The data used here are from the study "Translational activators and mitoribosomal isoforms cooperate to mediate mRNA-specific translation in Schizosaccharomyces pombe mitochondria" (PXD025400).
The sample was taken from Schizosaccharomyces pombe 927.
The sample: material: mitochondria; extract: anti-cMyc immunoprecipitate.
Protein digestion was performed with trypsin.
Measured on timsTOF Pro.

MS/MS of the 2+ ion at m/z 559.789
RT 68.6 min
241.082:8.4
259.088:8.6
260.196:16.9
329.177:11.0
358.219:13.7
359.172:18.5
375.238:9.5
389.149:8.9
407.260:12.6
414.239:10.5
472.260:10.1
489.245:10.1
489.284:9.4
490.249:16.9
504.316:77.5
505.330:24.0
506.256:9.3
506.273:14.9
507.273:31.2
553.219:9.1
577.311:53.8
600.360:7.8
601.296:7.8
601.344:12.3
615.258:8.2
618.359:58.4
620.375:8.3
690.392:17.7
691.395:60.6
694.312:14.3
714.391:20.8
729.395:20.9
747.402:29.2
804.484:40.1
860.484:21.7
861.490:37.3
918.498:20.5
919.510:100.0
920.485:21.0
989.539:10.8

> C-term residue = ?
K, lysine.

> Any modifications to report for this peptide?
The answer is no.

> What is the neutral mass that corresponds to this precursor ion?
By the relation M = (m/z − 1.00728) × 2, M is 1117.563 Da.

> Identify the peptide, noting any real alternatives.
EELENPFLK
Chance of being right: 99%

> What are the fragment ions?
{"b2-H2O": 241.082, "b2": 259.088, "y2": 260.196, "int. NPF": 359.172, "y3": 407.260, "y4": 504.316, "b5": 615.258, "y5": 618.359, "y6-H2O": 729.395, "y6": 747.402, "y7": 860.484}

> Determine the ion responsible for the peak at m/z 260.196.
m/z 260.196 is identified as y2, representing the last 2 residues (LK), charge 1+.

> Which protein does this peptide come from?
Plasma membrane ATPase 1 (pma1, P09627), residues 105 to 113.

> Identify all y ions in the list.
y2, y3, y4, y5, y6 and y7.